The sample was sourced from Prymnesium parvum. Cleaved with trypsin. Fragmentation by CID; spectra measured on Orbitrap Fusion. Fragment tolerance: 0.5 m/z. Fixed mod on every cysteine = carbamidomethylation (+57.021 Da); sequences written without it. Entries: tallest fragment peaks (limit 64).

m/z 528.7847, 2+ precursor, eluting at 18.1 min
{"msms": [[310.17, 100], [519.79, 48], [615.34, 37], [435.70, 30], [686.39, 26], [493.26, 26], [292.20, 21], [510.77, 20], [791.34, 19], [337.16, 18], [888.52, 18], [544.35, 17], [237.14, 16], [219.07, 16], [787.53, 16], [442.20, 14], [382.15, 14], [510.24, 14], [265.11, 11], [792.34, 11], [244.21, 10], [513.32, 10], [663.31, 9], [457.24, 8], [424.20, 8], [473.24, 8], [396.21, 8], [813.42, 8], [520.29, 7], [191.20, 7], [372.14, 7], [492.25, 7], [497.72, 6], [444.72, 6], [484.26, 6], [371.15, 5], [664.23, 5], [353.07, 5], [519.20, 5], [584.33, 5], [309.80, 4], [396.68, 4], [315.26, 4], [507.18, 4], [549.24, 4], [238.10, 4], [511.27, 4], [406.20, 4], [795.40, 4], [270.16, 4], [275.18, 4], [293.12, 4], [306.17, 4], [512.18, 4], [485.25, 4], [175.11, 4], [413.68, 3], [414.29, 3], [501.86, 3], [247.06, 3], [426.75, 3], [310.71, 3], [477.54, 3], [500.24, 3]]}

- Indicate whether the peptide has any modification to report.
  No.

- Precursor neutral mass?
  1055.555 Da; that is (m/z − 1.00728) times 2.

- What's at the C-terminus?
  It is lysine (K).

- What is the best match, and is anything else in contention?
  1. APTTAAATGAPK 0.99

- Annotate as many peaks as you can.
  244.21: y2
270.16: b3
315.26: y3
371.15: b4
372.14: y4
414.29: a5
424.20: b5-H2O
442.20: b5
473.24: y5
493.26: y11 2+
513.32: b6
519.79: precursor-H2O 2+
544.35: y6
584.33: b7
615.34: y7
686.39: y8
787.53: y9
795.40: b10-H2O
813.42: b10
888.52: y10

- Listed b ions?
  b3, b4, b5, b6, b7 and b10.

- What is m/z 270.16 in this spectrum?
  That peak, m/z 270.16, is b3: the first 3 residues (APT), charge 1+.

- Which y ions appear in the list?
  y2, y3, y4, y5, y6, y7, y8, y9, y10 and y11.